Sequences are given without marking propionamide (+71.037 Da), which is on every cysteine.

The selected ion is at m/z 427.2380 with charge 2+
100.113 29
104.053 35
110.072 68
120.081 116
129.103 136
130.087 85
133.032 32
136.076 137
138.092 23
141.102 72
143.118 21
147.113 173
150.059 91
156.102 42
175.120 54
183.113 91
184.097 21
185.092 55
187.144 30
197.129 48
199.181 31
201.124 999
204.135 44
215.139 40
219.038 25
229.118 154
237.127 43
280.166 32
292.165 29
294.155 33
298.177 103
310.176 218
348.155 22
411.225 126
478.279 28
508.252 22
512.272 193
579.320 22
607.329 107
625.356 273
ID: DLLTTYK
Chance of being right: 99%
Calculated mass: 852.4593 Da
Backbone bonds with an ion: 5 of 6
Residues whose order the peaks leave open: D1-L2
Peak labels:
- 129.103: y(1)-18
- 130.087: y(1)-17
- 136.076: imm. Y
- 147.113: y(1)
- 187.144: int(LT-28)
- 197.129: int(LT-18)
- 201.124: a(2)
- 215.139: int(LT)
- 229.118: b(2)
- 292.165: y(2)-18
- 310.176: y(2)
- 411.225: y(3)
- 512.272: y(4)
- 625.356: y(5)

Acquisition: Proteolysis was carried out with trypsin. Source instrument: Q Exactive.